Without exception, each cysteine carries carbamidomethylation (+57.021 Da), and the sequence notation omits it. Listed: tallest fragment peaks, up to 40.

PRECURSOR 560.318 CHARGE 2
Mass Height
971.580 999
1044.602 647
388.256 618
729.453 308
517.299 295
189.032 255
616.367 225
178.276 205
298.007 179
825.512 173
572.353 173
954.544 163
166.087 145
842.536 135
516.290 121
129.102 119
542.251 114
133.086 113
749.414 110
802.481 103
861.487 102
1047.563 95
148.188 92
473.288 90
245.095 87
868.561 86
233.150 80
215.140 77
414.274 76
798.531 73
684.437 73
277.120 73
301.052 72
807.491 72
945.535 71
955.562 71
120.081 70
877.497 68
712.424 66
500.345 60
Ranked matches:
1. EIKEVILEF, 99%
Theoretical neutral mass: 1118.6223 Da; Explained intensity: 57%; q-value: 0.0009; Protein match: Intermembrane lipid transfer protein VPS13C (VPS13C, Q709C8); Residues: 916-924
Ions assigned: 120.081 [imm F] | 166.087 [y1] | 215.140 [a2] | 277.120 [y2-H2O] | 388.256 [c3] | 516.290 [c4-H] | 517.299 [c4] | 616.367 [c5] | 712.424 [b6] | 729.453 [c6] | 749.414 [y6] | 807.491 [b7-H2O] | 825.512 [b7] | 842.536 [c7] | 861.487 [z7] | 877.497 [y7] | 954.544 [b8] | 971.580 [c8]

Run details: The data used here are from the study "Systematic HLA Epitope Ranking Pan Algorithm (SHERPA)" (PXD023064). Sampled organism(s): Homo sapiens. The analysis was done without digesting the sample with a protease. Note that the data were acquired on Orbitrap Fusion Lumos with EThcD fragmentation.